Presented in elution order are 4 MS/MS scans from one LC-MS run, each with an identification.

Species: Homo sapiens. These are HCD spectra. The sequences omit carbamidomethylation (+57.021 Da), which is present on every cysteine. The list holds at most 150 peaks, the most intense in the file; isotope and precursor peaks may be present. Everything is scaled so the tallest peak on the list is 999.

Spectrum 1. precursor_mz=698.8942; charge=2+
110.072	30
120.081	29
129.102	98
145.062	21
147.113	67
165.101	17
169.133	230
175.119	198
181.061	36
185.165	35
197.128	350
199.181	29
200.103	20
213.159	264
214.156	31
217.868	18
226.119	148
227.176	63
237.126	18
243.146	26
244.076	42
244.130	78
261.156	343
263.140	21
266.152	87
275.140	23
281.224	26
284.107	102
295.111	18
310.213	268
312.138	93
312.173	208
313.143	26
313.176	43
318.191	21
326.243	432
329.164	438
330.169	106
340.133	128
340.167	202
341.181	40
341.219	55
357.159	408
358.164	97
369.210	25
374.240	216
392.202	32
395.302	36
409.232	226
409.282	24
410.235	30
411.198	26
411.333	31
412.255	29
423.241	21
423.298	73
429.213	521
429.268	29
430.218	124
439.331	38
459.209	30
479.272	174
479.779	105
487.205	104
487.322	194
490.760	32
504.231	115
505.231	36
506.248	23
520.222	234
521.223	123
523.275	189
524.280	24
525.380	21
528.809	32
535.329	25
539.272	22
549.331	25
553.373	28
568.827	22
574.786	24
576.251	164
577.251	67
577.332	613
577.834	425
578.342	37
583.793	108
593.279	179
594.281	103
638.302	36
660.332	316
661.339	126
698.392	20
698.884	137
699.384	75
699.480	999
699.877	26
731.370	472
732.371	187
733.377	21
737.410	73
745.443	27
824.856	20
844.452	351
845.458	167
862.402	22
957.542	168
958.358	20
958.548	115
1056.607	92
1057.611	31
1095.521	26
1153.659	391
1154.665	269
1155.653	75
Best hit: GSVPVLLAHNPHR (99%)
Share of listed intensity explained: 43%
Cleavages seen: 11 of 12
Measured neutral mass: 1395.774 Da
Fragment ions:
- y10 2+, 577.332
- y6, 731.370
- int(VLL), 326.243
- y10 2+ 13C, 577.834
- y10, 1153.659
- y7, 844.452
- y5, 660.332
- y10 13C, 1154.665
- int(PVL), 310.213
- y3, 409.232
- y2, 312.173
- y1, 175.119
- y4, 523.275
- y6 13C, 732.371
- y8 2+, 479.272
- y8, 957.542
- y7 13C, 845.458
- b3-H2O, 226.119
- y5 13C, 661.339
- y8 13C, 958.548
- y9, 1056.607
- b3, 244.130
- int(PVLL), 423.298
- y2 13C, 313.176
- b4, 341.181
- y3-NH3, 392.202
- y9 2+, 528.809
- y9 13C, 1057.611
- y3 13C, 410.235
- H immonium, 110.072
- b6-H2O, 535.329
- int(VPVL), 409.282
- y4 13C, 524.280
- y4-NH3, 506.248
- y10-NH3 2+, 568.827
- y6 13C2, 733.377
- b2, 145.062

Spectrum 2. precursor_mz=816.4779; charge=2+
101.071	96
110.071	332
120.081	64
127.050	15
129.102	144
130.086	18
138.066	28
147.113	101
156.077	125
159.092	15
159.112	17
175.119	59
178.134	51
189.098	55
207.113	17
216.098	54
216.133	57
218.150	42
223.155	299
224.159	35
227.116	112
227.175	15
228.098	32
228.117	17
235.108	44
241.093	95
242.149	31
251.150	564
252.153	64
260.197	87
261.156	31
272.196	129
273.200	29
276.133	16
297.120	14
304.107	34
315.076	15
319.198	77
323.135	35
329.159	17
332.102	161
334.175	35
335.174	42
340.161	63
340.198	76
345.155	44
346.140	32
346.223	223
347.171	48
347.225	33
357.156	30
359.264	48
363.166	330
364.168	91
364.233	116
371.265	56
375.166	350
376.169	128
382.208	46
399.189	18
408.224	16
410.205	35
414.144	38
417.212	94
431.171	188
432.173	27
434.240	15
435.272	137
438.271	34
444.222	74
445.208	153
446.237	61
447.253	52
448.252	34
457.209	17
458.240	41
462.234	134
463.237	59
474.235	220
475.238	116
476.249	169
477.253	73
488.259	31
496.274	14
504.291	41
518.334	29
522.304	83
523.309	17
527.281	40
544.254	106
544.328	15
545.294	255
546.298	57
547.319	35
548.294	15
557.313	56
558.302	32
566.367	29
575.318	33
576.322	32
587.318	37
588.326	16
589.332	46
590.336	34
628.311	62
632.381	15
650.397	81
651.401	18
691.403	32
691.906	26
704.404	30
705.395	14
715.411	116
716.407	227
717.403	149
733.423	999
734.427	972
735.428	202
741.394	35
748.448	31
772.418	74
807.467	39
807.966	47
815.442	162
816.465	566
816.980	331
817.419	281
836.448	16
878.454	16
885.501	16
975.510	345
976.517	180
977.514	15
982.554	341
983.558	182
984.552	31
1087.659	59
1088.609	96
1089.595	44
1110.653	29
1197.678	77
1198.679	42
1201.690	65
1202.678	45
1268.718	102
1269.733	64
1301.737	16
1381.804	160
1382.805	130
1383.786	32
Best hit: HLLASKPLGGLPETAK (99%)
Share of listed intensity explained: 29%
Cleavages seen: 11 of 15
Measured neutral mass: 1630.941 Da
Fragment ions:
- b2, 251.150
- y10, 982.554
- H immonium, 110.071
- a2, 223.155
- y5, 545.294
- b3-H2O, 346.223
- y10 13C, 983.558
- y14, 1381.804
- y1-H2O, 129.102
- b4, 435.272
- y14 13C, 1382.805
- b3, 364.233
- y13, 1268.718
- y1, 147.113
- b5, 522.304
- b6, 650.397
- y12, 1197.678
- y3, 319.198
- y8, 772.418
- b2 13C, 252.153
- b11, 1087.659
- y5 13C, 546.298
- parent-NH3 2+, 807.966
- y2, 218.150
- y12 13C, 1198.679
- b5-H2O, 504.291
- y5-H2O, 527.281
- parent-H2O 2+, 807.467
- a2 13C, 224.159
- y11-NH3 2+, 547.319
- int(PLGGL), 438.271
- b3-H2O 13C, 347.225
- y14 2+, 691.403
- y11, 1110.653
- y14 2+ 13C, 691.906
- int(PETA), 399.189
- y1-NH3, 130.086
- b6 13C, 651.401
- b5 13C, 523.309
- y9, 885.501
- b11 2+, 544.328
- b6-H2O, 632.381

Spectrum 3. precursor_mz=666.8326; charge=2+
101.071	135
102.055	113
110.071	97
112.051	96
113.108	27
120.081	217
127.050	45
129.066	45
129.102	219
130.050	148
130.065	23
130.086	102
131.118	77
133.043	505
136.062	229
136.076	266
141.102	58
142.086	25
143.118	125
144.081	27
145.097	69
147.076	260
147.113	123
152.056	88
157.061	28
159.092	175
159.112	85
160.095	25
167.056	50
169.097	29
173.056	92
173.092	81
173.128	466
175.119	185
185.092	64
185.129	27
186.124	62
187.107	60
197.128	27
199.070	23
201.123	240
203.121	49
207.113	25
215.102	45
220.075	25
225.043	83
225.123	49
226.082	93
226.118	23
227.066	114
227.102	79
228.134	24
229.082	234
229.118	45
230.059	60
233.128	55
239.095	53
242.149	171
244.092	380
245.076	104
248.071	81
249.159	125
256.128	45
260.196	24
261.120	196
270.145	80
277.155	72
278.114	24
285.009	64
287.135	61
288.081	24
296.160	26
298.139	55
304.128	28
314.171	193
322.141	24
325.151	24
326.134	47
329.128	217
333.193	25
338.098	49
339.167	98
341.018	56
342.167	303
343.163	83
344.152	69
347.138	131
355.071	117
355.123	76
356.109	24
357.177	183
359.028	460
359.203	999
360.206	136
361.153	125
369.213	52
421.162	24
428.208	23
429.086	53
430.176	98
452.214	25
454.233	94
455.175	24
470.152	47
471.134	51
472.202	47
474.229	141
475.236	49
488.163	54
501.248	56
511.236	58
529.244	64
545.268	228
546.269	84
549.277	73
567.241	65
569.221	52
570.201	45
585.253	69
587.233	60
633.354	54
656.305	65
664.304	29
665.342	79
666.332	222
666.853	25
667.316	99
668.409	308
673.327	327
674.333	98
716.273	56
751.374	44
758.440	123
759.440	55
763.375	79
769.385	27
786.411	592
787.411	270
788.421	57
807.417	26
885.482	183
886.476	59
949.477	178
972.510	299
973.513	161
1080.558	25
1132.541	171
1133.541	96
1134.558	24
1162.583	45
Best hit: SLCSVLQADPSR (99%)
Share of listed intensity explained: 37%
Cleavages seen: 9 of 11
Measured neutral mass: 1331.651 Da
Fragment ions:
- y3, 359.203
- y7, 786.411
- C(cam) immonium, 133.043
- a2, 173.128
- y6, 673.327
- y9, 972.510
- y7 13C, 787.411
- b2, 201.123
- y5, 545.268
- int(CSV-H2O), 329.128
- y1, 175.119
- y8, 885.482
- y10, 1132.541
- y9 13C, 973.513
- y4, 474.229
- y3 13C, 360.206
- Q immonium, 101.071
- int(CSV), 347.138
- b3, 361.153
- b4-H2O, 430.176
- y6 13C, 674.333
- y10 13C, 1133.541
- y5 13C, 546.269
- y6-NH3, 656.305
- b5-H2O, 529.244
- y7 13C2, 788.421
- y4 13C, 475.236
- y7-NH3, 769.385

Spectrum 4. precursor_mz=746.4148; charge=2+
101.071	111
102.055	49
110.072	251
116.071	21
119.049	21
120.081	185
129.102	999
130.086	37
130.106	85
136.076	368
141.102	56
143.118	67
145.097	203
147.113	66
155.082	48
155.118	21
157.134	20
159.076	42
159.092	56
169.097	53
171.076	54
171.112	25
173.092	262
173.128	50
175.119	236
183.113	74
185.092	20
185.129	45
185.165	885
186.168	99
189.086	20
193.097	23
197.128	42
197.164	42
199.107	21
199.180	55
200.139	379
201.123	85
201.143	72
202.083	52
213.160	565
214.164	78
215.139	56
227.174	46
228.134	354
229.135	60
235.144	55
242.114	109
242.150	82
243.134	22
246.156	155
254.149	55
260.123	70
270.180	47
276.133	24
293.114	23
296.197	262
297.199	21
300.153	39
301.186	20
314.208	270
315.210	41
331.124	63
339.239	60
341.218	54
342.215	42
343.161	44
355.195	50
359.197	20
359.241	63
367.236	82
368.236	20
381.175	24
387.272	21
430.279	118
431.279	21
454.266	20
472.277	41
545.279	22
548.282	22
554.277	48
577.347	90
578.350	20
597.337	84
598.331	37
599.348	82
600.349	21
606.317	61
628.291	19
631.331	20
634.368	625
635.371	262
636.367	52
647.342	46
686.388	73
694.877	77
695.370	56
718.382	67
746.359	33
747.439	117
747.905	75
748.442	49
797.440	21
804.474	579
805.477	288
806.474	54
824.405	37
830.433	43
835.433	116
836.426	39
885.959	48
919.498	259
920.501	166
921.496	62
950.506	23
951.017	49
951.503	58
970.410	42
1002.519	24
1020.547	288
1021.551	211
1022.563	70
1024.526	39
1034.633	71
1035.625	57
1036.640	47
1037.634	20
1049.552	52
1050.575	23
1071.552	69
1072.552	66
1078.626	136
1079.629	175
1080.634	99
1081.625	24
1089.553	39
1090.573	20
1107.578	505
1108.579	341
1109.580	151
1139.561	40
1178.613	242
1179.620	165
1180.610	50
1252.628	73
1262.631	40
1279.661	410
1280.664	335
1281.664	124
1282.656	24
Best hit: LVTASTDGIGFAIAR (99%)
Share of listed intensity explained: 62%
Cleavages seen: 12 of 14
Measured neutral mass: 1490.815 Da
Fragment ions:
- a2, 185.165
- y6, 634.368
- y8, 804.474
- b2, 213.160
- y11, 1107.578
- y13, 1279.661
- int(GIG), 228.134
- y11 13C, 1108.579
- y13 13C, 1280.664
- y8 13C, 805.477
- y10, 1020.547
- b3, 314.208
- int(TA), 173.092
- b3-H2O, 296.197
- y6 13C, 635.371
- y9, 919.498
- y12, 1178.613
- y1, 175.119
- y10 13C, 1021.551
- int(TA-CO), 145.097
- F immonium, 120.081
- y9 13C, 920.501
- y12 13C, 1179.620
- y2, 246.156
- y11 13C2, 1109.580
- y13 13C2, 1281.664
- y4, 430.279
- int(TAS-H2O), 242.114
- a2 13C, 186.168
- y5, 577.347
- int(VT), 201.123
- b4-H2O, 367.236
- b2 13C, 214.164
- int(VT-H2O), 183.113
- int(TAS), 260.123
- y10 13C2, 1022.563
- int(GI-CO), 143.118
- y3, 359.241
- y9 13C2, 921.496
- int(GIG) 13C, 229.135
- y8 13C2, 806.474
- int(ST-H2O), 171.076
- int(VT-CO), 173.128
- int(TA-H2O), 155.082
- int(AI), 185.129
- int(DGIG), 343.161
- y3-NH3, 342.215
- int(AS), 159.076
- b3 13C, 315.210
- b5, 472.277
- y13-NH3, 1262.631
- int(GI), 171.112
- int(GFA), 276.133
- y13 13C3, 1282.656
- b3-H2O 13C, 297.199
- y4 13C, 431.279
- b4-H2O 13C, 368.236
- b5-H2O, 454.266
- int(ST), 189.086
- y13-H2O 2+, 631.331
- y5 13C, 578.350
- int(AI-CO), 157.134